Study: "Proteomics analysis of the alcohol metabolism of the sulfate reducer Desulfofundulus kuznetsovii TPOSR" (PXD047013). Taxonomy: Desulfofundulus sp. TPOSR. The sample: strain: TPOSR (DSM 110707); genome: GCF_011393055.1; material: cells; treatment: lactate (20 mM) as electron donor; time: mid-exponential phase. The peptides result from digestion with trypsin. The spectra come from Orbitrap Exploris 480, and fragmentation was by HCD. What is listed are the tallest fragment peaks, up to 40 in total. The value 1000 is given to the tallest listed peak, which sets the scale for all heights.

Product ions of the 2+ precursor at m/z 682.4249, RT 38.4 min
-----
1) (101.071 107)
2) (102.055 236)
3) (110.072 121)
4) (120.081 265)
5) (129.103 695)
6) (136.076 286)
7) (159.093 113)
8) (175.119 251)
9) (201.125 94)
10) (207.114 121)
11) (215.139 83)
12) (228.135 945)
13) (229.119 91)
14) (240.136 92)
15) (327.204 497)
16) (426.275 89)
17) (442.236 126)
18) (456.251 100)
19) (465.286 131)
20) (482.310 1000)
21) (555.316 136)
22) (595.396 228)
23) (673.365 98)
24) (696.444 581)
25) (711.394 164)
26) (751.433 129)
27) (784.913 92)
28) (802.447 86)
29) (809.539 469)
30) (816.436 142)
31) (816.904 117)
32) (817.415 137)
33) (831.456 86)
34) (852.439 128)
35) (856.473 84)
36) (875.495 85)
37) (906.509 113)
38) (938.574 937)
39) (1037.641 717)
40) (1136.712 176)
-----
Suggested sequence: LNVVEITIPPLR
P(correct): 99%
Other candidates: none in contention
Modified residues: none
Calculated mass: 1362.8235 Da
Precursor mass error: +8.6 ppm
Explained intensity: 67%
Bond coverage: 8 of 11
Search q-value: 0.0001
From protein: PAS domain S-box-containing protein (SAMN02745219_00425, A0A1M6BKA0)
Observed mass: 1362.835 Da
Order taken from the database: L1-N2, P9-L11
Identified fragments:
-----
1) (101.071 107) n/a
2) (102.055 236) immonium E
3) (110.072 121) n/a
4) (120.081 265) n/a
5) (129.103 695) n/a
6) (136.076 286) n/a
7) (159.093 113) n/a
8) (175.119 251) y1
9) (201.125 94) int(VE-CO)
10) (207.114 121) n/a
11) (215.139 83) int(IT)
12) (228.135 945) b2
13) (229.119 91) int(VE)
14) (240.136 92) n/a
15) (327.204 497) b3
16) (426.275 89) b4
17) (442.236 126) n/a
18) (456.251 100) n/a
19) (465.286 131) y4-NH3
20) (482.310 1000) y4
21) (555.316 136) b5
22) (595.396 228) y5
23) (673.365 98) n/a
24) (696.444 581) y6
25) (711.394 164) n/a
26) (751.433 129) b7-H2O
27) (784.913 92) n/a
28) (802.447 86) n/a
29) (809.539 469) y7
30) (816.436 142) n/a
31) (816.904 117) n/a
32) (817.415 137) n/a
33) (831.456 86) n/a
34) (852.439 128) n/a
35) (856.473 84) n/a
36) (875.495 85) n/a
37) (906.509 113) n/a
38) (938.574 937) y8
39) (1037.641 717) y9
40) (1136.712 176) y10
-----